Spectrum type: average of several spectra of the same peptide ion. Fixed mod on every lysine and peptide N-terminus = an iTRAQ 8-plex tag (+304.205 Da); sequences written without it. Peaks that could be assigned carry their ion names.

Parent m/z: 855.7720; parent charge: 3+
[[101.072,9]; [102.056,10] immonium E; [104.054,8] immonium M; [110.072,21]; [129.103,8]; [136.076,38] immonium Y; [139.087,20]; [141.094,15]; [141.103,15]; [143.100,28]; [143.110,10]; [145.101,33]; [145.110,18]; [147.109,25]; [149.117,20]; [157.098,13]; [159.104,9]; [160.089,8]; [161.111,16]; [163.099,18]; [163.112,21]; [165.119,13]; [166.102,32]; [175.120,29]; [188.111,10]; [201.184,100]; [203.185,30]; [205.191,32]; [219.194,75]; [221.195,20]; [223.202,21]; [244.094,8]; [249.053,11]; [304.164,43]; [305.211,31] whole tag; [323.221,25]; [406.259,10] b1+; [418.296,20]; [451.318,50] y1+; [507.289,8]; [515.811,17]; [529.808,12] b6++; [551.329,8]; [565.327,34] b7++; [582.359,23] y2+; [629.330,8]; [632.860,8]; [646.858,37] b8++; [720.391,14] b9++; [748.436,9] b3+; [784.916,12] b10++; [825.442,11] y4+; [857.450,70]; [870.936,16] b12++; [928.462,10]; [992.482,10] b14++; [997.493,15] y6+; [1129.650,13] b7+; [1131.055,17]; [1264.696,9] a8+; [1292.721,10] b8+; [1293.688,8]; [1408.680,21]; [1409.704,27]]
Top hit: TWRPNVAYFEGDNEMK
P(correct): 0.99
PTMs: only the fixed ones
Chemical formula: C101[13C]14H173N29[15N]2O33S
Bond coverage: 10 of 15
Source protein: Aspartate 1-decarboxylase (panD, P0A790)
Location: 100-115
Residues the ladder does not order: W2-R3, P4-V6, G11-D12, N13-E14

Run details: The sample was taken from Escherichia coli. Frag. method: HCD.